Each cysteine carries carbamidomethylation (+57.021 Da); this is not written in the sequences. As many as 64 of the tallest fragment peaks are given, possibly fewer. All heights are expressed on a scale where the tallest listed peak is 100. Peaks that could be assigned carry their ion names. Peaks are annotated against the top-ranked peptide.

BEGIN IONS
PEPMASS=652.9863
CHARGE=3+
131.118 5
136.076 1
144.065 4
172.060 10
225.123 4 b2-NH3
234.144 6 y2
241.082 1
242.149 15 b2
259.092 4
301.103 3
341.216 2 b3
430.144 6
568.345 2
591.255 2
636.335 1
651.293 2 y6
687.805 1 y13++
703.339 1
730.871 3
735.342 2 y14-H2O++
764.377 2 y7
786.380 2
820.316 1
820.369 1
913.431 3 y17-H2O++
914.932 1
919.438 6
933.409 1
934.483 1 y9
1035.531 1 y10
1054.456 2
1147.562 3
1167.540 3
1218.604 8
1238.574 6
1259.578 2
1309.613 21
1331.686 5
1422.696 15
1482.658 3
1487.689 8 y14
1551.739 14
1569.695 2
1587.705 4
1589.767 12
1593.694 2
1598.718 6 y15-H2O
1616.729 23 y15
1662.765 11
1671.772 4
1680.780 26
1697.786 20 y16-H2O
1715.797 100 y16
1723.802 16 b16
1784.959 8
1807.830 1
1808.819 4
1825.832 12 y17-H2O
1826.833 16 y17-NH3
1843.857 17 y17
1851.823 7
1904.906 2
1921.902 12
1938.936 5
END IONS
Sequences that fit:
- LQVELDSVTGLLSQSDSK and a calcium ion in place of two protons (+37.947 Da), position not fixed by the fragments, 90%

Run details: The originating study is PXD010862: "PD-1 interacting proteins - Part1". The analysed material came from Mus musculus. Experimental condition: material: CD4+ effector T cells; extract: Strep-Tactin affinity purification of PD-1 complexes. Digestion protease: trypsin. Instrument | Orbitrap Fusion Lumos. Multiply charged fragments may be listed at their singly charged m/z, since the data were charge-deconvoluted.